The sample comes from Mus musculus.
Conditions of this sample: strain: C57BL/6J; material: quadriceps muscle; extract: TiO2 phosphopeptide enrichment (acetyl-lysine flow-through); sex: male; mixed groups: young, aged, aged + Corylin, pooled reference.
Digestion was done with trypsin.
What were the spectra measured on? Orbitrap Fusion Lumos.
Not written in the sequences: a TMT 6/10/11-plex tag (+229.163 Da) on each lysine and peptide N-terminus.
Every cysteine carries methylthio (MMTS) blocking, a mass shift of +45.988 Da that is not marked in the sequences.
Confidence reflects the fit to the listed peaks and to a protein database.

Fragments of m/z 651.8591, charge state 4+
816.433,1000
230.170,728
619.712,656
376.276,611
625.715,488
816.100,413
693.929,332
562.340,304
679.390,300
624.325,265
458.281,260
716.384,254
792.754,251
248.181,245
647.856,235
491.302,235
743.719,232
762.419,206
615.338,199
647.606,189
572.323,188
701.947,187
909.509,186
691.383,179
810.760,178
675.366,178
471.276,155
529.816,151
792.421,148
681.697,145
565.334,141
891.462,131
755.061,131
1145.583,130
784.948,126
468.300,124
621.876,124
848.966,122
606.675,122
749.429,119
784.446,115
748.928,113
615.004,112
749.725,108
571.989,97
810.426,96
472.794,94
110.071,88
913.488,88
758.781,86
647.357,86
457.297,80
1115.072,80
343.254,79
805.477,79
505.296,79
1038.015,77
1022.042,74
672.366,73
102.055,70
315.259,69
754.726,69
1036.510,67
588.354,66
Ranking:
  LDKENAIDRAEQ[Deamidated]AEADK (0.50)
  LDKENALDRAEQ[Deamidated]AEADK (0.50)
These differ only by I and L, which have the same mass.
Peaks accounted for, assuming the first: 230.170 tag ion, 376.276 y1, 562.340 y3, 679.390 b8^2+, 624.325 y9^2+, 458.281 b2, 716.384 y15^3+, 647.856 precursor-NH3^4+ isotope, 491.302 y2, 743.719 b16^3+, 762.419 y5, 615.338 b12^3+ isotope, 647.606 precursor-NH3^4+, 572.323 b11^3+ isotope, 691.383 y4, 529.816 b5^2+, 681.697 b14^3+, 565.334 b6^2+, 891.462 y6, 755.061 y16^3+ isotope, 784.948 b10-NH3^2+ isotope, 621.876 b7^2+, 848.966 b11-NH3^2+, 749.429 b9-NH3^2+ isotope, 784.446 b10-NH3^2+, 748.928 b9-NH3^2+, 615.004 b12^3+, 571.989 b11^3+, 472.794 b4^2+, 913.488 b12-NH3^2+, 647.357 precursor-H2O^4+, 1115.072 b16^2+, 343.254 b1, 505.296 b9^3+, 1022.042 b14^2+, 102.055 immonium E, 315.259 a1, 754.726 y16^3+